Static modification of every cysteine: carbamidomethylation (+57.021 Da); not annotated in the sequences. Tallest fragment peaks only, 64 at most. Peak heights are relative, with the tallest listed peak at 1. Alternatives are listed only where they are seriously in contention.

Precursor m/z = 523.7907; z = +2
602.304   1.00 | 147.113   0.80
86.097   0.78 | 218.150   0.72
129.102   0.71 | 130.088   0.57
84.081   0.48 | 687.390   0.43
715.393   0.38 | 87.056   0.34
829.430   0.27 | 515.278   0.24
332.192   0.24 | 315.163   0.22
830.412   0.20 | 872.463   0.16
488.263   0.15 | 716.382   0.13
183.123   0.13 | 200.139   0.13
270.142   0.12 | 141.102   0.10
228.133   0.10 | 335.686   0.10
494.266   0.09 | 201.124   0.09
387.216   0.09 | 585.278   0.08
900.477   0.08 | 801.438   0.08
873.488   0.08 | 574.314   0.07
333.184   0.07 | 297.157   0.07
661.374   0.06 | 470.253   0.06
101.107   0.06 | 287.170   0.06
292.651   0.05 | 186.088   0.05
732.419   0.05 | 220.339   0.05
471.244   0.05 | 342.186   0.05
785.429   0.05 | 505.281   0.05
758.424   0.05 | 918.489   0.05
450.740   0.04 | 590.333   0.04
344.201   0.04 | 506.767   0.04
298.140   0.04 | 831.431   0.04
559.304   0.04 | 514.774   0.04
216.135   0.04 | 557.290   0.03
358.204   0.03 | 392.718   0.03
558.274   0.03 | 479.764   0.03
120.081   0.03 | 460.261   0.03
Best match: [Delta:H(2)C(2)]-RGFTNINAK - 0.85
Modifications: an acetaldehyde adduct on the N-terminus
Error: -0.0 ppm
Cleavages seen: 7 of 8
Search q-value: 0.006
Source protein: Large ribosomal subunit protein uL15 (rplO, Q97SU3)
Residues: 64-72
Taxon: Streptococcus pneumoniae
Observed mass: 1045.567 Da
Stretches of unproven order: G2-F3
Fragment matches: 84.081 Imm-K-NH3, 86.097 Imm-L/I, 87.056 Imm-N, 101.107 Imm-K, 120.081 Imm-F, 129.102 y1-H2O, 130.088 y1-NH3, 147.113 y1, 183.123 b1, 186.088 internal NA, 200.139 y2-H2O, 201.124 y2-NH3, 218.150 y2, 228.133 internal NI, 292.651 b5-H2O^2, 315.163 y3-NH3, 332.192 y3, 358.204 b6^2, 387.216 b3, 450.740 b8^2, 470.253 b4-H2O, 471.244 b4-NH3, 488.263 b4, 515.278 parent-NH3^2, 585.278 b5-NH3, 602.304 b5, 687.390 a6, 715.393 b6, 801.438 a7, 829.430 b7, 900.477 b8

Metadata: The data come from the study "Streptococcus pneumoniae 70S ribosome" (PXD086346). The analysed material came from Streptococcus pneumoniae TIGR4. Conditions of this sample: strain: TIGR4; material: purified 70S ribosome; genotype: wild type; extract: in-gel trypsin digest, three gel slices. Protein digestion was performed with trypsin. The mass spectrometer used for acquisition was Q Exactive HF.